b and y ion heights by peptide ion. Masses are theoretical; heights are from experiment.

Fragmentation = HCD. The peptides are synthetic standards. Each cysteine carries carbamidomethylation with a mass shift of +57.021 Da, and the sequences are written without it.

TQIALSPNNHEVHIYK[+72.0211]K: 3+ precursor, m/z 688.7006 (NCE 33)
[147.1128, 556] <y1>
[230.1135, 10000] <b2>
[343.1976, 1450] <b3>
[347.2289, 2554] <y2>
[414.2347, 530] <b4>
[510.2922, 2595] <y3>
[563.3062, 197] <y8++>
[620.3276, 356] <y9++>
[623.3763, 807] <y4>
[652.8333, 895] <b12++>
[677.3491, 281] <y10++>
[725.8755, 4763] <y11++>
[760.4352, 1089] <y5>
[769.3915, 2666] <y12++>
[825.9335, 1309] <y13++>
[859.5036, 826] <y6>
[861.4521, 2766] <y14++>
[917.9941, 1125] <y15++>
[939.4894, 399] <b9>
[988.5462, 735] <y7>
[1125.6051, 684] <y8>
[1239.6481, 294] <y9>
[1450.7438, 1134] <y11>
[1537.7758, 344] <y12>

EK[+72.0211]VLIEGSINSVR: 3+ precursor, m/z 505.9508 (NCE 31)
[175.1190, 9619] <y1>
[238.1348, 342] <y4++>
[274.1874, 567] <y2>
[294.6768, 595] <y5++>
[330.1660, 2218] <b2>
[361.2194, 3293] <y3>
[392.7262, 492] <b6++>
[429.2344, 3049] <b3>
[431.2249, 318] <y8++>
[475.2623, 10000] <y4>
[521.2950, 369] <b9++>
[542.3184, 3904] <b4>
[588.3464, 2352] <y5>
[621.8325, 133] <b11++>
[655.4025, 2632] <b5>
[732.3999, 4226] <y7>
[784.4451, 551] <b6>
[861.4424, 1506] <y8>
[928.4986, 293] <b8>
[1087.6106, 95] <y10>

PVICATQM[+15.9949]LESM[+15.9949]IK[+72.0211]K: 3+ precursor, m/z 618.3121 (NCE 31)
[147.1128, 8848] <y1>
[197.1284, 3398] <b2>
[310.2125, 1281] <b3>
[347.2289, 10000] <y2>
[460.3130, 1541] <y3>
[468.7572, 491] <y7++>
[656.8280, 351] <y10++>
[694.3804, 4377] <y5>
[823.4230, 4246] <y6>
[828.9039, 569] <y13++>
[936.5070, 2612] <y7>

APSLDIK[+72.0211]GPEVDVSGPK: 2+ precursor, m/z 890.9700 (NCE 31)
[147.1128, 794] <y1>
[169.0972, 1152] <b2>
[244.1656, 561] <y2>
[256.1292, 1587] <b3>
[301.1870, 735] <y3>
[369.2133, 1154] <b4>
[388.2191, 1581] <y4>
[484.2402, 3381] <b5>
[487.2875, 1276] <y5>
[592.8115, 253] <y11++>
[597.3243, 1289] <b6>
[602.3144, 866] <y6>
[649.3535, 112] <y12++>
[701.3828, 495] <y7>
[769.3909, 112] <b15++>
[797.4404, 1056] <b7>
[854.4618, 710] <b8>
[855.4514, 1100] <y16++>
[927.4782, 3718] <y9>
[951.5146, 25] <b9>
[984.4996, 10000] <y10>
[1080.5571, 102] <b10>
[1179.6256, 39] <b11>
[1184.6157, 5142] <y11>
[1294.6525, 63] <b12>
[1297.6998, 1531] <y12>
[1393.7209, 166] <b13>
[1412.7268, 1423] <y13>
[1525.8108, 139] <y14>
[1612.8429, 587] <y15>

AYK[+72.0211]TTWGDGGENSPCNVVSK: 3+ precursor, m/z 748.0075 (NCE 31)
[147.1128, 9116] <y1>
[234.1448, 10000] <y2>
[235.1077, 2448] <b2>
[319.1632, 1718] <b5++>
[333.2133, 5952] <y3>
[412.2029, 320] <b6++>
[432.2816, 1580] <y4>
[435.2238, 6094] <b3>
[445.7237, 1213] <y8++>
[502.7451, 2654] <y9++>
[536.2715, 2712] <b4>
[546.3246, 998] <y5>
[555.2485, 600] <b10++>
[637.3192, 657] <b5>
[676.7913, 399] <b12++>
[720.3073, 1483] <b13++>
[823.3985, 872] <b6>
[1004.4575, 266] <y18++>
[1004.4830, 411] <y9>
[1109.4899, 110] <b10>
[1419.6169, 261] <y14>